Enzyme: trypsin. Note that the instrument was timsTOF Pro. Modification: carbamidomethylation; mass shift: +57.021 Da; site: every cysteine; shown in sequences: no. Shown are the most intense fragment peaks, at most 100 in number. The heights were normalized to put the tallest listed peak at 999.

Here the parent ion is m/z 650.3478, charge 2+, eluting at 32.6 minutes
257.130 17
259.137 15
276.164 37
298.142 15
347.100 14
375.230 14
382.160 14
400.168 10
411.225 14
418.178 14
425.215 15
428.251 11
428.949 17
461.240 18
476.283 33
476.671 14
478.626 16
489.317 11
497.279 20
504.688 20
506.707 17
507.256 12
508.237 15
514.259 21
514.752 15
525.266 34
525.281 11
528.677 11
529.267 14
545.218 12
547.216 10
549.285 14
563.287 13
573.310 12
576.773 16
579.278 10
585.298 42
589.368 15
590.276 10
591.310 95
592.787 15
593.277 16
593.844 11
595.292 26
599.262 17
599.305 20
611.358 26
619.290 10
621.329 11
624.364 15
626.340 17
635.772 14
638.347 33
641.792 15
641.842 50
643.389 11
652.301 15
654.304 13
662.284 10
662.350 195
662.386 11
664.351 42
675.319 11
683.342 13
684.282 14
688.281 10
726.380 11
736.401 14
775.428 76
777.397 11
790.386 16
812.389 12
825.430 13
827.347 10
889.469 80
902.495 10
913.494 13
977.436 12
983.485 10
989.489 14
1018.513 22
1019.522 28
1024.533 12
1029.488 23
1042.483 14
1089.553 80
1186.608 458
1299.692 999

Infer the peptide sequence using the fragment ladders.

The precursor, m/z 650.3478 with charge state 2+, has neutral mass 1298.681 Da.

y fragments, read from the C-terminus, starting with one water and one proton (19.018):
y2 276.164: +257.146 = possibly E + K, or R + T (order not shown)
y4 476.283: +200.119 = possibly L/I + S, or T + V (order not shown)
y5 591.310: +115.027 = D
y6 662.350: +71.040 = A
y7 775.428: +113.078 = L/I
y8 889.469: +114.041 = N
y9 1018.513: +129.044 = E
y10 1089.553: +71.040 = A
y11 1186.608: +97.055 = P
Gap between the last y ion and the whole peptide (MH+): 113.08 = L/I

b series from the N-terminal end, starting value H+ (1.007):
b(n) 411.225: +410.218 = an unread stretch
b(n) 525.266: +114.041 = N
b(n) 638.347: +113.081 = L/I
b(n) 1024.533: +386.186 = an unread stretch
Beyond the last b ion, up to the whole peptide (MH+, less water): 257.14 = possibly E + K, or R + T (order not shown)

These steps get as far as LPAENLAD[200.119][257.146], leaving the gaps open. L is written for L/I.

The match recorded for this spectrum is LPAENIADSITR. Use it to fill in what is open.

The gap of 200.119 is SI, calculated 200.116.
The gap of 257.146 is TR, calculated 257.149.
Total: 1298.683 Da calculated, 1298.681 Da from the precursor.

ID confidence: high
Fragment ions: y2 at 276.164, y4 at 476.283, y5 at 591.310, y6 at 662.350, y7 at 775.428, y8 at 889.469, y9 at 1018.513, y10 at 1089.553, y11 at 1186.608, b4 at 411.225, b5 at 525.266, b6 at 638.347, b10 at 1024.533, y2-NH3 at 259.137, y11-NH3 2+ at 585.298, b5-H2O at 507.256, b5-NH3 at 508.237, b6-NH3 at 621.329, prec-NH3 2+ at 641.842, prec at 1299.692, internal-PAE at 298.142